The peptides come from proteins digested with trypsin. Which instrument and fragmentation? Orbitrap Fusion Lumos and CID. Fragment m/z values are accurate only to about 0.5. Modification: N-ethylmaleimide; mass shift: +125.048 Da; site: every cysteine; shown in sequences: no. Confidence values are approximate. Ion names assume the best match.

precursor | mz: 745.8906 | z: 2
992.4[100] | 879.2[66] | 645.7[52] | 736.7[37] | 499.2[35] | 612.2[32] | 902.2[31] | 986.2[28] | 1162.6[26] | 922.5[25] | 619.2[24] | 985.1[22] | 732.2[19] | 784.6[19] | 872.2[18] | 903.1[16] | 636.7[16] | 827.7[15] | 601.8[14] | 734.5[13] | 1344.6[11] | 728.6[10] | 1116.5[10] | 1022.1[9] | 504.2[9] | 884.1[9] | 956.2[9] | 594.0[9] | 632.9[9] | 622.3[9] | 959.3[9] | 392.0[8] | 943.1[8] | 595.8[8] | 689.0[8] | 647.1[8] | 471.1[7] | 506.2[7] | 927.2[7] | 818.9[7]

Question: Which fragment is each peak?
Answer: 504.2 -> y(4); 619.2 -> y(5); 732.2 -> y(6); 879.2 -> y(7); 992.4 -> y(8); 1162.6 -> y(10); 645.7 -> y(11)²⁺; 499.2 -> b(5); 612.2 -> b(6); 1116.5 -> b(10); 1344.6 -> b(12); 636.7 -> y(11)-H2O²⁺; 471.1 -> a(5); 736.7 -> p-H2O²⁺

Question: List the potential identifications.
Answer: AEQGIIFIDEIDK 0.99

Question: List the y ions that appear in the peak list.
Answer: y4, y5, y6, y7, y8, y10 and y11.